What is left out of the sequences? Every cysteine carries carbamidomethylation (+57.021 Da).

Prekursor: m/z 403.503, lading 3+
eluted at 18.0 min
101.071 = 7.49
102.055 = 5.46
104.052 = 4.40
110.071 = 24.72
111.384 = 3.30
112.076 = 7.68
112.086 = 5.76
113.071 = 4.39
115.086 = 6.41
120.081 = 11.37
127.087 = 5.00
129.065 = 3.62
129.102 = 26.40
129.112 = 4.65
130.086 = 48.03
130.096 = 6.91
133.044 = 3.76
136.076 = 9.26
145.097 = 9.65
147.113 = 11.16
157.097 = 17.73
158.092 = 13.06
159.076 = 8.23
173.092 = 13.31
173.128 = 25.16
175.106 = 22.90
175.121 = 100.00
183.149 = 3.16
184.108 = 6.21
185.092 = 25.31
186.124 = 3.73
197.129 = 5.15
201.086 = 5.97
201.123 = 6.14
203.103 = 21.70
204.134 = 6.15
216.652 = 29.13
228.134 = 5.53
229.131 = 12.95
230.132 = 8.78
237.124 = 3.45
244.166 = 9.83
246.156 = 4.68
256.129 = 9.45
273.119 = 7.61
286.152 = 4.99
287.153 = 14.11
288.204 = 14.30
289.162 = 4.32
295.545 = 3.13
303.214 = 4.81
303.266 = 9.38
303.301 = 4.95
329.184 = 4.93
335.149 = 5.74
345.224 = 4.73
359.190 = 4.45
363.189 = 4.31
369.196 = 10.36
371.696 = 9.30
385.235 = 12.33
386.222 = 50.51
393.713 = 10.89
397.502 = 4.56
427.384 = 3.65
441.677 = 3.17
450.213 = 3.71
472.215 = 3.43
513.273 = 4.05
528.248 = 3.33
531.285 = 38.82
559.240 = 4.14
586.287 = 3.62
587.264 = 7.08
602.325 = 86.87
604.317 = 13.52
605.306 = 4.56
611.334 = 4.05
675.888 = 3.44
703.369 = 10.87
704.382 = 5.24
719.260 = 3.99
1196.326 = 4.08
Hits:
1. QPTYCSHCR | near certain
Molecular formula: C48H73N17O16S2
Residues the ladder does not order: Q1-T3
Peak assignments:
* 101.071 = a1
* 110.071 = imm(H)
* 112.086 = imm(R-NH3)
* 133.044 = imm(C(cam))
* 136.076 = imm(Y)
* 158.092 = y1-NH3
* 175.121 = y1
* 335.149 = y2
* 397.502 = prec-H2O^3+
* 441.677 = y6^2+
* 472.215 = y3
* 559.240 = y4
* 719.260 = y5

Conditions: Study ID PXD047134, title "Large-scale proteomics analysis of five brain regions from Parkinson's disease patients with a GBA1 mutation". The sample is from Homo sapiens. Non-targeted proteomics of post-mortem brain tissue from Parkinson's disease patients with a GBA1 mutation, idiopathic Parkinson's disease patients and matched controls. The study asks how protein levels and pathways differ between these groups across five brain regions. Experimental condition: material: brain tissue; clinical group: idiopathic Parkinson's disease. Digestion was done with trypsin. Fragmentation: HCD; instrument: Q Exactive HF.